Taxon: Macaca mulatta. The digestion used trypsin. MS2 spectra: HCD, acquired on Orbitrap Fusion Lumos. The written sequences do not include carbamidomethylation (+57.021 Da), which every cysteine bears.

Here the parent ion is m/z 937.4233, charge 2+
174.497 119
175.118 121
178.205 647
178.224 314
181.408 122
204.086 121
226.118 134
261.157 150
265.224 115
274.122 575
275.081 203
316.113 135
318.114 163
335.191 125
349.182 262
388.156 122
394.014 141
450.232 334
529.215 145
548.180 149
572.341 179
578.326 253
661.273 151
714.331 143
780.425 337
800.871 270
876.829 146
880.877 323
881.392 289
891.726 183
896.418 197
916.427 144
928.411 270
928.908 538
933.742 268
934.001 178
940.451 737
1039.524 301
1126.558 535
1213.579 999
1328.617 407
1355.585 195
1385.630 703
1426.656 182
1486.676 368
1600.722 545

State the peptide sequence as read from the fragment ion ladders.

The neutral mass of the precursor (m/z 937.4233, 2+) is 1872.832 Da.

y series (read from the C-terminus; start 19.018, water plus a proton):
y1 175.118: +156.100 = R
y3 349.182: +174.064 = possibly S + S
y4 450.232: +101.050 = T
y5 578.326: +128.094 = K
y7 780.425: +202.099 = possibly T + T
y8 940.451: +160.026 = C(+57.02)
y9 1039.524: +99.073 = V
y10 1126.558: +87.034 = S
y11 1213.579: +87.021 = S
y12 1328.617: +115.038 = D
y13 1385.630: +57.013 = G
y14 1486.676: +101.046 = T
y15 1600.722: +114.046 = N
Difference between MH+ and the last y ion: 273.12 = a gap, perhaps C(+57.02) + L/I, or S + W

b ladder (N-terminus first), start = proton (1.007):
b2 274.122: +273.115 = a gap, perhaps C(+57.02) + L/I, or S + W
b 661.273: +387.151 = an unresolved gap

These steps get as far as {273.115}NTGDSSVC{202.099}KT{174.064}R, leaving the gaps open.

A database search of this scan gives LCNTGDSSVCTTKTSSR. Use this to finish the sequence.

273.115 Da is LC[Carbamidomethyl], whose residues add up to 273.115.
202.099 Da is TT, whose residues add up to 202.095.
174.064 Da is SS, whose residues add up to 174.064.
Total: 1872.831 Da calculated, 1872.832 Da from the precursor.

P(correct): 99%
Peak identities:
* 175.118 = y1
* 274.122 = b2
* 275.081 = CN internal
* 349.182 = y3
* 450.232 = y4
* 529.215 = b5-NH3
* 578.326 = y5
* 661.273 = b6
* 780.425 = y7
* 800.871 = y15++
* 880.877 = y16++
* 928.411 = prec-H2O++
* 928.908 = prec-NH3++
* 940.451 = y8
* 1039.524 = y9
* 1126.558 = y10
* 1213.579 = y11
* 1328.617 = y12
* 1385.630 = y13
* 1486.676 = y14
* 1600.722 = y15
Looks chimeric with: MADEAGSEADHEGTHSTK (2+, m/z 936.89): b3 318.114, y3 335.191, y8 896.418, y13 1355.585